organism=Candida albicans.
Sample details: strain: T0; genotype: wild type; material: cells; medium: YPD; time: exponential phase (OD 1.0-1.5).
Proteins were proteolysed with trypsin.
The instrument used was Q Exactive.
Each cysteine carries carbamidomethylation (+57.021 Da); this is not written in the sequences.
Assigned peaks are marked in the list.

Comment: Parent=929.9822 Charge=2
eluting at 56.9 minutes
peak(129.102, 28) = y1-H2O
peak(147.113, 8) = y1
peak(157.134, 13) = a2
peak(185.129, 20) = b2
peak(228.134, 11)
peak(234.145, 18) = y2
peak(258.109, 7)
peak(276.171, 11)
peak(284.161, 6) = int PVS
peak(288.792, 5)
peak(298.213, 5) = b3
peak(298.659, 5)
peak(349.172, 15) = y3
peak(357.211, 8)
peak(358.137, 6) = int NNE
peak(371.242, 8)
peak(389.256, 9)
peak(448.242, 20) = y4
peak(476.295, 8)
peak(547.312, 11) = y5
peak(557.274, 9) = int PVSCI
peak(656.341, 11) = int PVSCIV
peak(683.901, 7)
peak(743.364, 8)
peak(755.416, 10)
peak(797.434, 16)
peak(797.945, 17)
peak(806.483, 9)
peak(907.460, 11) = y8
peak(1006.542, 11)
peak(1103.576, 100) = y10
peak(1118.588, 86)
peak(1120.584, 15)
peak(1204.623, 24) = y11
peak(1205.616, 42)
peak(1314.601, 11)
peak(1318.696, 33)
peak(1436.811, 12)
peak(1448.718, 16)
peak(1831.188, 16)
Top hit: ALLNNETPVSCIVVDSK
Reliability: firm, 99%
Other contenders: none found
Elemental formula: C79H135N21O28S
Precursor mass error: -0.4 ppm
Protein match: tRNA(adenine(34)) deaminase (CAALFM_C201510CA, A0A1D8PGE9)
Location: 11-27
Measured neutral mass: 1857.950 Da
Residues whose order the peaks leave open: A1-L2, N4-E6, P8-V9, S10-I12